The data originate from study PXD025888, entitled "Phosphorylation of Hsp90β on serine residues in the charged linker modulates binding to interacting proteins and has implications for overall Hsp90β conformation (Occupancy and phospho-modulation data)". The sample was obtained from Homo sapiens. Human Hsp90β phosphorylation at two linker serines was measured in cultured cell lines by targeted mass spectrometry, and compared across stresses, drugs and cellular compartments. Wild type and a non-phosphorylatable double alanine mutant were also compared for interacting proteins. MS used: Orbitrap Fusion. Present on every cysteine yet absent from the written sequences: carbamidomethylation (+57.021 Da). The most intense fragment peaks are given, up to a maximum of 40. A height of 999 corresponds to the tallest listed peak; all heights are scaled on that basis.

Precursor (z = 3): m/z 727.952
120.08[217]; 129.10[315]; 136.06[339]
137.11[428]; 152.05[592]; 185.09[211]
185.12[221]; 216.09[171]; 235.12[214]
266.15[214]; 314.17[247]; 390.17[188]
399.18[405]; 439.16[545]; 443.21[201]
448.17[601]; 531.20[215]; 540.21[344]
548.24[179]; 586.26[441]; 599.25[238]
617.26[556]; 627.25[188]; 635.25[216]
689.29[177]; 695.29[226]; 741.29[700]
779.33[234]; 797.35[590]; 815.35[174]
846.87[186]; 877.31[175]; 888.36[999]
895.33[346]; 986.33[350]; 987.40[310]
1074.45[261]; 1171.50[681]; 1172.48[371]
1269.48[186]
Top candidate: ER(+10)DHS(ph)PTPSVFNS(ph)DEER(+10), probability 98%
PTMs: a heavy SILAC label on R2, phosphorylation on S5, phosphorylation on S13 and a heavy SILAC label on R17
Chemical formula: C70[13C]12H126N18[15N]8O39P2
Calculated mass: 2180.8316 Da
Share of listed intensity explained: 56%
Residues whose order the peaks leave open: E1-H4, S5-T7, P8-V10, F11-D14
Ions assigned:
120.08 → immonium F
185.09 → int(PS)
185.12 → y_1
314.17 → y_2
443.21 → y_3
448.17 → b_7-H2O^2+
540.21 → b_9-H2O^2+
548.24 → b_4
586.26 → y_10-H3PO4^2+
617.26 → b_5-H3PO4
627.25 → y_5-H3PO4
635.25 → y_10^2+
741.29 → y_6-H3PO4
815.35 → b_7-H3PO4
877.31 → y_14-H2O^2+
888.36 → y_7-H3PO4
895.33 → b_7-H2O
986.33 → y_7
1074.45 → y_9-H3PO4
1171.50 → y_10-H3PO4
1269.48 → y_10